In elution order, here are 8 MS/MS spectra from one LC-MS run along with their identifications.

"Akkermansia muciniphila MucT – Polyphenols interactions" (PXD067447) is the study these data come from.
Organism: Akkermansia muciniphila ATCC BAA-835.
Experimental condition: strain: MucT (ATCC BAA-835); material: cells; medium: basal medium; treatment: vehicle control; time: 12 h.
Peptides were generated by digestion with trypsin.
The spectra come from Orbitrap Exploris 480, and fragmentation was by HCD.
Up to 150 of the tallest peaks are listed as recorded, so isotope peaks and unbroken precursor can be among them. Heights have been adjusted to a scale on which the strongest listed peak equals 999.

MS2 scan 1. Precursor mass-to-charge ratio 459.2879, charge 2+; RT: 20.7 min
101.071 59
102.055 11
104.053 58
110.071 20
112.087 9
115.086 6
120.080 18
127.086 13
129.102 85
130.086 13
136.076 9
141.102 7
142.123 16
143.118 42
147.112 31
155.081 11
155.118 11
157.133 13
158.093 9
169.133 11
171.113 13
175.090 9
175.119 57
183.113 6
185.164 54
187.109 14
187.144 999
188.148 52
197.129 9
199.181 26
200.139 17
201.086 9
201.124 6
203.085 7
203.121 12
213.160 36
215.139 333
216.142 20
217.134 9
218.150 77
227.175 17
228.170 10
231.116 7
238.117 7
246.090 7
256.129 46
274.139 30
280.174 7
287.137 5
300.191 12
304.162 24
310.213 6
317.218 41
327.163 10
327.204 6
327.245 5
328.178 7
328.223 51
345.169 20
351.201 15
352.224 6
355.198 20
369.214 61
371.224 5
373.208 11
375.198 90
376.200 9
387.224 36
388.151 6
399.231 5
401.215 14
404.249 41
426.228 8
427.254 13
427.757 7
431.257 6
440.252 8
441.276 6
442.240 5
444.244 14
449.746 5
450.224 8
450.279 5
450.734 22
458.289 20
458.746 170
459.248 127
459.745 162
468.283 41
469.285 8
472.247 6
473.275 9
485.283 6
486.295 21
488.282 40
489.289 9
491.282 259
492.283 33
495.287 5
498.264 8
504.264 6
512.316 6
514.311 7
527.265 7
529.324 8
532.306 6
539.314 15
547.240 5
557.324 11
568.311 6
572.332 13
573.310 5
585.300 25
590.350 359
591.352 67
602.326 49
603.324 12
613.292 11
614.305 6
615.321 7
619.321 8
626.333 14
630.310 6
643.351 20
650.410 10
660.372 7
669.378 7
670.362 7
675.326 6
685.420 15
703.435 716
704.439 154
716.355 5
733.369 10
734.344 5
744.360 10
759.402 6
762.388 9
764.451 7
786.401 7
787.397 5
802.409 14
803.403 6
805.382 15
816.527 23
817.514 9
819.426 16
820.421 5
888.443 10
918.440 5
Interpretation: TLLVSSVAK
Confidence in the match: 0.99
Alternative assignments: none
Observed mass: 916.561 Da
Labelled peaks: y1-H2O (129.102), y1-NH3 (130.086), internal VA-CO (143.118), y1 (147.112), internal VA (171.113), internal LV-CO (185.164), internal VS (187.109), a2 (187.144), a2 13C (188.148), b2-H2O (197.129), internal LL-CO (199.181), y2-H2O (200.139), y2-NH3 (201.124), internal LV (213.160), b2 (215.139), b2 13C (216.142), y2 (218.150), internal LL (227.175), internal VSS-H2O (256.129), internal VSS (274.139), y3-NH3 (300.191), b3-H2O (310.213), y3 (317.218), b3 (328.223), y7++ (352.224), internal VSSV (373.208), y4-NH3 (387.224), y4 (404.249), precursor-H2O++ (450.279), y5-H2O (473.275), y5 (491.282), y5 13C (492.283), y6 (590.350), y6 13C (591.352), y7-H2O (685.420), y7 (703.435), y7 13C (704.439)
Looks chimeric with: VKVMANMNIAER [z=3] - y1 (175.119), b2 (228.170), y2 (304.162), y3 (375.198), y4 (488.282), y5 (602.326), y6 (733.369), b8 (888.443), y8 (918.440)

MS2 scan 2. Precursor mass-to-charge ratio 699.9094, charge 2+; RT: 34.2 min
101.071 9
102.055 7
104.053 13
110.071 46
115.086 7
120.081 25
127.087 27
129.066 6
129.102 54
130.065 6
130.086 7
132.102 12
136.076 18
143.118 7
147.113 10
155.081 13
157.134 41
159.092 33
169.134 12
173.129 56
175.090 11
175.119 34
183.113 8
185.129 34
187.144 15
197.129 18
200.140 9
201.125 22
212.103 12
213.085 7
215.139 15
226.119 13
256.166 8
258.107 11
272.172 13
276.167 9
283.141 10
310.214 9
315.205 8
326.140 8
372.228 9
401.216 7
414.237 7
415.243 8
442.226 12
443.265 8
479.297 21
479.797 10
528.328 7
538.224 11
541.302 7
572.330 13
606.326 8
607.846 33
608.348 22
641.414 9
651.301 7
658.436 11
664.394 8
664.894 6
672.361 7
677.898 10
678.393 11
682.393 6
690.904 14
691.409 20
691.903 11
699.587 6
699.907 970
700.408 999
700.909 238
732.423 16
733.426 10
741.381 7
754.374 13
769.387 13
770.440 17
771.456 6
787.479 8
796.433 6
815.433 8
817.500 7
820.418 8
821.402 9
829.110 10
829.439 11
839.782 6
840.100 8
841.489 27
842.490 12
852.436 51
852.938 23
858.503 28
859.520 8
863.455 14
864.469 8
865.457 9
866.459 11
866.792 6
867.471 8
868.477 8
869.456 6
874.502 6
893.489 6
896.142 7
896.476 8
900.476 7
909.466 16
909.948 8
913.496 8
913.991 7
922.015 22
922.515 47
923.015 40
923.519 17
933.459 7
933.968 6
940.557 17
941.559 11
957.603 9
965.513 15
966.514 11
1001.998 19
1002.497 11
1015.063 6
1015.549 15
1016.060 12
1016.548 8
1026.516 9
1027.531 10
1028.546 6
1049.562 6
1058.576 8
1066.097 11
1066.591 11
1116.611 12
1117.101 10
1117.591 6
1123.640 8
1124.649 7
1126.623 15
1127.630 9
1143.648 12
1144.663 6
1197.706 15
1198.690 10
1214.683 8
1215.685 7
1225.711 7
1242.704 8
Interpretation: ALAGEVAELIRTR
Confidence in the match: 0.99
Alternative assignments: none
Observed mass: 1397.804 Da
Labelled peaks: imm E (102.055), a2 (157.134), y1 (175.119), b2 (185.129), b3 (256.166), internal AGE (258.107), y2 (276.167), a5 (414.237), y3-NH3 (415.243), b5 (442.226), y8++ (479.297), y8++ 13C (479.797), y4-NH3 (528.328), b6 (541.302), y10++ (572.330), y11++ (607.846), y11++ 13C (608.348), y5-NH3 (641.414), y5 (658.436), y12++ (664.394), y12++ 13C (664.894), precursor-H2O++ (690.904), precursor-H2O++ 13C (691.409), precursor++ (699.907), precursor++ 13C (700.408), precursor++ 13C2 (700.909), b8 (741.381), y6-NH3 (770.440), y6 (787.479), y7-NH3 (841.489), y7-NH3 13C (842.490), y7 (858.503), y8-NH3 (940.557), y8-NH3 13C (941.559), b11 (1123.640), b11 13C (1124.649), y10-NH3 (1126.623), y10-NH3 13C (1127.630), y10 (1143.648), y11 (1214.683), y11 13C (1215.685)

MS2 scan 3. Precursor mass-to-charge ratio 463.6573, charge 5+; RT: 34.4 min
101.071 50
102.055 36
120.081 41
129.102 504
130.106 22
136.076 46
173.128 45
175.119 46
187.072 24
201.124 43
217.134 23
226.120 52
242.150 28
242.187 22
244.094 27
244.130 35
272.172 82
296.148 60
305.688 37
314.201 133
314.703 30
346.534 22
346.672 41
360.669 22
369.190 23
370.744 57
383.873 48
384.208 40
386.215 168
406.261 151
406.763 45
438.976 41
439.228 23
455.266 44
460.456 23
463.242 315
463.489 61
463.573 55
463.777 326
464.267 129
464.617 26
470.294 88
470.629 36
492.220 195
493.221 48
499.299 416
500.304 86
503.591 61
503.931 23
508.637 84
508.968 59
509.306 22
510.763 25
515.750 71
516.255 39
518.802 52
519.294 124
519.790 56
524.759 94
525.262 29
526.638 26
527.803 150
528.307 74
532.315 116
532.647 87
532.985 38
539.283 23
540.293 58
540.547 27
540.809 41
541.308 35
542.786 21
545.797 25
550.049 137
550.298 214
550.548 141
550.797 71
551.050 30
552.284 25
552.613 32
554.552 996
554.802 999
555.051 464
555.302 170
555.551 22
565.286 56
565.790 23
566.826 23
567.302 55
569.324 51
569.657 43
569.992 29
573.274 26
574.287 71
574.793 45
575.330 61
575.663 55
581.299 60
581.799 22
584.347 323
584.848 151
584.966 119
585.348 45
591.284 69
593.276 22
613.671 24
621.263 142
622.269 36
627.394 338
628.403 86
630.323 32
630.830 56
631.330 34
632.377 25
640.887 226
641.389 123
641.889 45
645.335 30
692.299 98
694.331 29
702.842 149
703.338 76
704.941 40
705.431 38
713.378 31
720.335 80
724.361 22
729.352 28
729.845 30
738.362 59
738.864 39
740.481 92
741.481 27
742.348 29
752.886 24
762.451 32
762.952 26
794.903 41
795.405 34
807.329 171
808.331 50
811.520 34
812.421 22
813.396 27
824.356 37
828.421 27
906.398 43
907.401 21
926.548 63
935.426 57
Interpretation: VGRYDEADKLLQDAIKLNPR
Confidence in the match: 0.99
Alternative assignments: none
Observed mass: 2313.250 Da
Labelled peaks: imm Q (101.071), imm E (102.055), a2 (129.102), a2 13C (130.106), imm Y (136.076), y1 (175.119), internal AD (187.072), internal LQ (242.150), internal KL (242.187), internal QD (244.094), internal DK (244.130), y2 (272.172), b5++ (296.148), y5-NH3++ (305.688), y5++ (314.201), y5++ 13C (314.703), b6++ (360.669), y3-NH3 (369.190), y6++ (370.744), y3 (386.215), y7++ (406.261), y7++ 13C (406.763), y8-NH3++ (455.266), y12+++ (470.294), y12+++ 13C (470.629), internal GRYD (492.220), internal GRYD 13C (493.221), y4 (499.299), y4 13C (500.304), y13+++ (508.637), y13+++ 13C (508.968), y13+++ 13C2 (509.306), y9-H2O++ (518.802), y9-NH3++ (519.294), y9++ (527.803), y9++ 13C (528.307), y14+++ (532.315), y14+++ 13C (532.647), y14+++ 13C2 (532.985), b10-H2O++ (565.286), b10-H2O++ 13C (565.790), b5-H2O (573.274), b10++ (574.287), b10++ 13C (574.793), y15+++ (575.330), y15+++ 13C (575.663), y10++ (584.347), y10++ 13C (584.848), y10++ 13C2 (585.348), b5 (591.284), y16+++ (613.671), y5 (627.394), y5 13C (628.403), b11++ (630.830), b11++ 13C (631.330), y11-NH3++ (632.377), y11++ (640.887), y11++ 13C (641.389), y11++ 13C2 (641.889), y12++ (704.941), b6 (720.335), y6 (740.481), y6 13C (741.481), y13++ (762.451), y13++ 13C (762.952), y7 (811.520), b8 (906.398), b8 13C (907.401), y8 (926.548)

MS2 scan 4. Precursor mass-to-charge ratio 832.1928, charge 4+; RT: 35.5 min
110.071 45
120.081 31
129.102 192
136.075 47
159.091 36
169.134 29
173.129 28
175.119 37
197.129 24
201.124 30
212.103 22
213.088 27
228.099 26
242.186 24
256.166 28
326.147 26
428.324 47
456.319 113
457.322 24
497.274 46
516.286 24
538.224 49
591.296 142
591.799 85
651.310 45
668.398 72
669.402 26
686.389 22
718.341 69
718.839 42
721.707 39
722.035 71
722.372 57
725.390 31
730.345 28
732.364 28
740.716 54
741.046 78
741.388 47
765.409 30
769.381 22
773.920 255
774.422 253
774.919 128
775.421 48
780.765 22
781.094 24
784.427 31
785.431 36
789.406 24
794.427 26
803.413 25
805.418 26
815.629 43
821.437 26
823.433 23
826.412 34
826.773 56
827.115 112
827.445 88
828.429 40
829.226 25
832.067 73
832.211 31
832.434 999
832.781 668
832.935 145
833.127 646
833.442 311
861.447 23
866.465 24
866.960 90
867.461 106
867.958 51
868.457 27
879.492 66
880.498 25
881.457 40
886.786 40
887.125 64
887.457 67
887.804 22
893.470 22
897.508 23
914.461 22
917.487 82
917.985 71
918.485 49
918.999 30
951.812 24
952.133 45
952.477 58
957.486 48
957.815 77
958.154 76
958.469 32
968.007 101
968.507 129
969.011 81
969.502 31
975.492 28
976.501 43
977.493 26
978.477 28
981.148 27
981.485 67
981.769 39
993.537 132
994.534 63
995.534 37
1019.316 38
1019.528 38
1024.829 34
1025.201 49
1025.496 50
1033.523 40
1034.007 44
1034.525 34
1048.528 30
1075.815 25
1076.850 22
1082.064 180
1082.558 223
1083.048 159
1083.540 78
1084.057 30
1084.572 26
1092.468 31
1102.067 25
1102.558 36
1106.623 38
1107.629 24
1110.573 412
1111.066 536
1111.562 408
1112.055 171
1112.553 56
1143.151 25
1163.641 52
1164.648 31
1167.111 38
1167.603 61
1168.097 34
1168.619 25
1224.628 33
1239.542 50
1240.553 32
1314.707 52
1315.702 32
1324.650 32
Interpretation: KITIPDPNNIGPMTTWPPRKPGAIYMGGFR
Confidence in the match: 0.99
Alternative assignments: none
Observed mass: 3324.742 Da
Labelled peaks: imm F (120.081), imm Y (136.075), imm W (159.091), y1 (175.119), internal PN (212.103), internal PD (213.088), b2 (242.186), internal PNN (326.147), a4 (428.324), b4 (456.319), b4 13C (457.322), b9++ (497.274), y14+++ (516.286), internal PDPNN (538.224), internal PDPNNI (651.310), b6 (668.398), b6 13C (669.402), y19+++ (721.707), y19+++ 13C (722.035), y19+++ 13C2 (722.372), y13++ (725.390), y6 (730.345), y20+++ (740.716), y20+++ 13C (741.046), y14-NH3++ (765.409), y14++ (773.920), y14++ 13C (774.422), y14++ 13C2 (774.919), y14++ 13C3 (775.421), y15++ (866.960), y15++ 13C (867.461), y15++ 13C2 (867.958), y15++ 13C3 (868.457), b8 (879.492), b8 13C (880.498), b16-H2O++ (881.457), y24+++ (886.786), y24+++ 13C (887.125), y24+++ 13C2 (887.457), y8 (914.461), y16++ (917.487), y16++ 13C (917.985), y16++ 13C2 (918.485), y26+++ (957.486), y26+++ 13C (957.815), y26+++ 13C2 (958.154), y17++ (968.007), y17++ 13C (968.507), y17++ 13C2 (969.011), b9-NH3 (976.501), b9 (993.537), b9 13C (994.534), b9 13C2 (995.534), y18++ (1033.523), y19++ (1082.064), y19++ 13C (1082.558), y20-NH3++ (1102.067), b10 (1106.623), b10 13C (1107.629), y20++ (1110.573), y20++ 13C (1111.066), y20++ 13C2 (1111.562), y20++ 13C3 (1112.055), b11 (1163.641), b11 13C (1164.648), y21++ (1167.111), y21++ 13C (1167.603), y21++ 13C2 (1168.097)

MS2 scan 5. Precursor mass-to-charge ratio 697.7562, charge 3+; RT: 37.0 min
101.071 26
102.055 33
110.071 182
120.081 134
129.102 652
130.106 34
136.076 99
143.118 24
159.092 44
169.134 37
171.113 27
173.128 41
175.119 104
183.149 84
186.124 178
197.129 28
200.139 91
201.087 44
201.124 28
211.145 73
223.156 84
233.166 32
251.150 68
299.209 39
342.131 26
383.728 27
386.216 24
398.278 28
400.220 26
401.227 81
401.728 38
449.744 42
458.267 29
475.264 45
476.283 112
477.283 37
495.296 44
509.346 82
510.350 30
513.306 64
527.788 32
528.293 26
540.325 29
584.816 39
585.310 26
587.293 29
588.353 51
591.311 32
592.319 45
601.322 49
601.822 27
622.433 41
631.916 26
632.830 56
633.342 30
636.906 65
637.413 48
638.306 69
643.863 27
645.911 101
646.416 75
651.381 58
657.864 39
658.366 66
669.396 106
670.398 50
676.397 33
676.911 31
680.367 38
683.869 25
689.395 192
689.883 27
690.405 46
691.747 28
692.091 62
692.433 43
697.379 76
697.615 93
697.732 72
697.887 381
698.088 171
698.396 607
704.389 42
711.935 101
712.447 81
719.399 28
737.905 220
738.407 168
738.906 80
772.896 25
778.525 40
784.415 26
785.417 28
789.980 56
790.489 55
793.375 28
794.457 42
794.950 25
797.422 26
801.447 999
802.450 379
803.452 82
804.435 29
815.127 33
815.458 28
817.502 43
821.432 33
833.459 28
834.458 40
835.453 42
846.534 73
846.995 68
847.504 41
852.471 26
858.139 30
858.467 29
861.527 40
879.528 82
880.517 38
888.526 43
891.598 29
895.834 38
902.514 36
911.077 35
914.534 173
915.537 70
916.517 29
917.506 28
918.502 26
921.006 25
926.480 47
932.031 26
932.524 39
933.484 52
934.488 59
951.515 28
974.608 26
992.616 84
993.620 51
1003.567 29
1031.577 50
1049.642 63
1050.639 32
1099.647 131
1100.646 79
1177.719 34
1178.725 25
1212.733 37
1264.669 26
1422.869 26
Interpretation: EAAKLGVPLLGKIPLDISTR
Confidence in the match: 0.99
Alternative assignments: none
Observed mass: 2090.247 Da
Labelled peaks: a1 (102.055), internal LG-CO (143.118), internal VP-CO (169.134), internal LG (171.113), internal IS-CO (173.128), y1 (175.119), internal PL-CO (183.149), internal GK (186.124), internal VP (197.129), internal AK (200.139), b2 (201.087), internal IS (201.124), internal PL (211.145), internal KLG (299.209), b8++ (383.728), internal KLGV (398.278), b4 (400.220), y7++ (401.227), y7++ 13C (401.728), y4-H2O (458.267), y4 (476.283), y4 13C (477.283), b5-H2O (495.296), internal PLLGK (509.346), internal PLLGK 13C (510.350), b5 (513.306), y5 (591.311), internal PLLGKI (622.433), b13-H2O++ (636.906), b13-H2O++ 13C (637.413), b13++ (645.911), b13++ 13C (646.416), b7-H2O (651.381), b7 (669.396), b7 13C (670.398), precursor-H2O+++ (691.747), precursor-NH3+++ (692.091), y6 (704.389), y13++ (711.935), y7-NH3 (784.415), y15++ (789.980), y15++ 13C (790.489), y7 (801.447), y7 13C (802.450), y7 13C2 (803.452), y16++ (846.534), b9-H2O (861.527), b9 (879.528), y8 (914.534), y8 13C (915.537), b10-H2O (974.608), b10 (992.616), b10 13C (993.620), b11 (1049.642), b11 13C (1050.639), y10 (1099.647), y10 13C (1100.646), b12 (1177.719), b12 13C (1178.725), y11 (1212.733), y13 (1422.869)
Looks chimeric with: HIDDKGFIKFLPLGGFDAKTLTAQR [z=4] - b2 (251.150), y4 (475.264), y6 (689.395), y8 (888.526), b8 (926.480), y12 (1264.669)

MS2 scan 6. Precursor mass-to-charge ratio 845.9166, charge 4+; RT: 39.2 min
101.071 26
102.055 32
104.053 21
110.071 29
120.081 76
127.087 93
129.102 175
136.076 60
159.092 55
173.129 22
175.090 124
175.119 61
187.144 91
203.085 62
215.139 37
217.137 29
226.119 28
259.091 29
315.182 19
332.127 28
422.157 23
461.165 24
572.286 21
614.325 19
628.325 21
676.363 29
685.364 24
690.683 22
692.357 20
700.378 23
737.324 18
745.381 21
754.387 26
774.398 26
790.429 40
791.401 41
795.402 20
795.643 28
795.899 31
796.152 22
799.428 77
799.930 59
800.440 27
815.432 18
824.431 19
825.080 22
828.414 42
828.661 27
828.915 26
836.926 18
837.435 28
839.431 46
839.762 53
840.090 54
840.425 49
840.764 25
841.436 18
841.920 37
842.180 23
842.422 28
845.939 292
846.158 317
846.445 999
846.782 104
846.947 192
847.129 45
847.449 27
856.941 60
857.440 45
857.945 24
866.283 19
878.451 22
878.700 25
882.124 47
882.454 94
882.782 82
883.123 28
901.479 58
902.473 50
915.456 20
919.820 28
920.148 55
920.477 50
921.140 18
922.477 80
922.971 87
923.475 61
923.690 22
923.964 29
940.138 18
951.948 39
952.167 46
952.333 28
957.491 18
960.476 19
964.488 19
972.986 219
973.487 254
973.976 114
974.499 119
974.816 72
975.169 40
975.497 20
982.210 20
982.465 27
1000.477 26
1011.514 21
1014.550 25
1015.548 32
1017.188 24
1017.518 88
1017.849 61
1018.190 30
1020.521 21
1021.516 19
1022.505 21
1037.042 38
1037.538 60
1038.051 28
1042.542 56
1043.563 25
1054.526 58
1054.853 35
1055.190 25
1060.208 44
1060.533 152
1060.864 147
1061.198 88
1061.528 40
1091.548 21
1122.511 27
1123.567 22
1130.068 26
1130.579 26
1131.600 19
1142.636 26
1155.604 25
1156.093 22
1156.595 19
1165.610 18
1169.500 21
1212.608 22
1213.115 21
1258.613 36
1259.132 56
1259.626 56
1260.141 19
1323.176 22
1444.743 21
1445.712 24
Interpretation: AMEEYIKGAEWKTMDYIRPQYFIQVDR
Confidence in the match: 0.95
Alternative assignments: none
Observed mass: 3379.637 Da
Labelled peaks: imm Q (101.071), imm E (102.055), imm M (104.053), imm F (120.081), imm Y (136.076), imm W (159.092), a2 (175.090), y1 (175.119), b2 (203.085), b3 (332.127), internal EEY (422.157), b4 (461.165), b6 (737.324), y12-H2O++ (790.429), y25++++ (795.402), y12++ (799.428), y12++ 13C (799.930), y20+++ (839.431), y20+++ 13C (839.762), y20+++ 13C2 (840.090), y20+++ 13C3 (840.425), y13++ (856.941), y13++ 13C (857.440), y13++ 13C2 (857.945), y21+++ (882.124), y21+++ 13C (882.454), y21+++ 13C2 (882.782), y21+++ 13C3 (883.123), y22+++ (919.820), y22+++ 13C (920.148), y22+++ 13C2 (920.477), y14++ (922.477), y15++ (972.986), y15++ 13C (973.487), y24+++ (1017.188), y16++ (1037.042), y16++ 13C (1037.538), y25+++ (1060.208), b10 (1122.511), y17++ (1130.068), y17++ 13C (1130.579), y9 (1165.610), y20++ (1258.613)

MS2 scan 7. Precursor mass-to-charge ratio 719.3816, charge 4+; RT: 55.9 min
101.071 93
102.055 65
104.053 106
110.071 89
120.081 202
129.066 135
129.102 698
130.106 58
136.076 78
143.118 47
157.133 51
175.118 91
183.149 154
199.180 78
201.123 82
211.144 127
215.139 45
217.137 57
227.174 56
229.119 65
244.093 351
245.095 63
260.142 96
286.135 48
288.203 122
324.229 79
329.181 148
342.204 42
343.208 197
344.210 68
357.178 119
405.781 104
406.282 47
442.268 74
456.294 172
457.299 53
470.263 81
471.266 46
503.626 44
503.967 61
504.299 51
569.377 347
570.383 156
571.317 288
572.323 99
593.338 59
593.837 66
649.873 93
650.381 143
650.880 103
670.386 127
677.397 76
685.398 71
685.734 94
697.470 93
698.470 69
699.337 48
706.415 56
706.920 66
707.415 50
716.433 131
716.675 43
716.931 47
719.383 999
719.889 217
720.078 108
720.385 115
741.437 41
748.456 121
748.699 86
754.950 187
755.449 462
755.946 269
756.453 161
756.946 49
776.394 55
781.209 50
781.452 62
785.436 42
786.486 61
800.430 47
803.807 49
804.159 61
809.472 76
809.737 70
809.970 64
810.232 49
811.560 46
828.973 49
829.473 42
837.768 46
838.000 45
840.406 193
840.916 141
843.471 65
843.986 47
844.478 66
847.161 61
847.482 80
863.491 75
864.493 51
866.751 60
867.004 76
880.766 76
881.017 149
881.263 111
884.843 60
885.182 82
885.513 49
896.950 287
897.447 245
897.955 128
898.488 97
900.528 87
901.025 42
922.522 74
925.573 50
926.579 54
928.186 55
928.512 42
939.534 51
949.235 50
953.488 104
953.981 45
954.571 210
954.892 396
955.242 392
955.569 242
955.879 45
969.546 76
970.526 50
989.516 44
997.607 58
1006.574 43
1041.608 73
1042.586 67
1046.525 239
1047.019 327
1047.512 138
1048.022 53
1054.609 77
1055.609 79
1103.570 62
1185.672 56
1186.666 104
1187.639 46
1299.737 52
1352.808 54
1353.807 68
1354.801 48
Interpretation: REMLDSLGYRTLDELIADIVPADIR
Confidence in the match: 0.90
Alternative assignments: none
Observed mass: 2873.497 Da
Labelled peaks: imm E (102.055), imm M (104.053), imm Y (136.076), y1 (175.118), y2 (288.203), y5 (571.317), y5 13C (572.323), y6 (670.386), precursor++++ (719.383), b14++ (840.406), b15++ (896.950), b15++ 13C (897.447), b15++ 13C2 (897.955), y8 (898.488), b16++ (953.488), y9 (969.546), b18++ (1046.525), b18++ 13C (1047.019), b18++ 13C2 (1047.512), b18++ 13C3 (1048.022)
Looks chimeric with: AGDLLMKPLLENLRKQLFPLLMEDLKILPAR [z=5] - b2 (129.066), b3 (244.093), y3 (343.208), b4 (357.178), y4 (456.294), b5 (470.263), y5 (569.377), y6 (697.470), b9 (939.534), y10 (1185.672)

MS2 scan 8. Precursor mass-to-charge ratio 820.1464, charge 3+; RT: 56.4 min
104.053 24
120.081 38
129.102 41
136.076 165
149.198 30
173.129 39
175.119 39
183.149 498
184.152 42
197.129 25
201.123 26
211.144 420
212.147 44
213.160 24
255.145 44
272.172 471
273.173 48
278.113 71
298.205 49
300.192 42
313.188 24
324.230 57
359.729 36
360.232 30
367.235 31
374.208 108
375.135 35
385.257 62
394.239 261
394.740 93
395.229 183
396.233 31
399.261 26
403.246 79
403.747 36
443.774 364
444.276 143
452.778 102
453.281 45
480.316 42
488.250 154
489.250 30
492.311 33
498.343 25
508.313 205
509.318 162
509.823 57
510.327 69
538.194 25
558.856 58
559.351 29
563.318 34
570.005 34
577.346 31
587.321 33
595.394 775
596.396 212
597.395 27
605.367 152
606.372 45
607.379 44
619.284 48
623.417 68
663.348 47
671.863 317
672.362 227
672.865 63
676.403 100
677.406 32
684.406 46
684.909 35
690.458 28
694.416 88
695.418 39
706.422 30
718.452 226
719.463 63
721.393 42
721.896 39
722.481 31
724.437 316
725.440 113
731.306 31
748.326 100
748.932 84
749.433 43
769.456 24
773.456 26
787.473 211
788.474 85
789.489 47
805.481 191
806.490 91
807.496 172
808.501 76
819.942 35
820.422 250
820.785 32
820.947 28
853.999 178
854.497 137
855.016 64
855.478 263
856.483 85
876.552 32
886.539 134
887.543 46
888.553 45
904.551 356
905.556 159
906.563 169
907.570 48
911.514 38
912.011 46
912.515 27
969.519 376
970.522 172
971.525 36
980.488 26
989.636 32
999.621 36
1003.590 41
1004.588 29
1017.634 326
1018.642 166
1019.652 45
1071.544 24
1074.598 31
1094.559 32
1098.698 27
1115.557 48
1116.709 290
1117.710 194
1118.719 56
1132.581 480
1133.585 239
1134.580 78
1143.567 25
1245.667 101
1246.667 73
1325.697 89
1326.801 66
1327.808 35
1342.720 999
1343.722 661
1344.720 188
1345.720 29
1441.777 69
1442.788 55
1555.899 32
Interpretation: PLPSPLISVIVPIYNMEPLLPR
Confidence in the match: 0.99
Alternative assignments: none
Observed mass: 2457.417 Da
Labelled peaks: imm M (104.053), imm Y (136.076), internal IS-CO (173.129), y1 (175.119), a2 (183.149), a2 13C (184.152), internal VP (197.129), internal IS (201.123), b2 (211.144), b2 13C (212.147), internal VI (213.160), y2-NH3 (255.145), y2 (272.172), y2 13C (273.173), internal YN (278.113), internal ISV (300.192), internal PLI (324.230), a4 (367.235), internal PIY (374.208), internal NME (375.135), y3 (385.257), b4 (395.229), b4 13C (396.233), internal SVIV (399.261), internal PIYN (488.250), internal PIYN 13C (489.250), y4 (498.343), internal PSPLI (508.313), internal PLISV (510.327), internal YNME (538.194), y5 (595.394), y5 13C (596.396), y5 13C2 (597.395), b6 (605.367), b6 13C (606.372), internal PLISVI (623.417), y11-NH3++ (663.348), y11++ (671.863), y11++ 13C (672.362), y11++ 13C2 (672.865), a7 (690.458), y6-H2O (706.422), b7 (718.452), y12++ (721.393), y12++ 13C (721.896), y6 (724.437), y6 13C (725.440), b8-H2O (787.473), b8-H2O 13C (788.474), b8 (805.481), b8 13C (806.490), y7 (855.478), y7 13C (856.483), a9 (876.552), b9-H2O (886.539), b9-H2O 13C (887.543), b9-H2O 13C2 (888.553), b9 (904.551), b9 13C (905.556), b9 13C2 (906.563), b9 13C3 (907.570), y8 (969.519), y8 13C (970.522), y8 13C2 (971.525), a10 (989.636), b10-H2O (999.621), b10 (1017.634), b10 13C (1018.642), b10 13C2 (1019.652), b11-H2O (1098.698), y9-NH3 (1115.557), b11 (1116.709), b11 13C (1117.710), b11 13C2 (1118.719), y9 (1132.581), y9 13C (1133.585), y9 13C2 (1134.580), y10 (1245.667), y10 13C (1246.667), y11-NH3 (1325.697), y11 (1342.720), y11 13C (1343.722), y11 13C2 (1344.720), y11 13C3 (1345.720), y12 (1441.777), y12 13C (1442.788)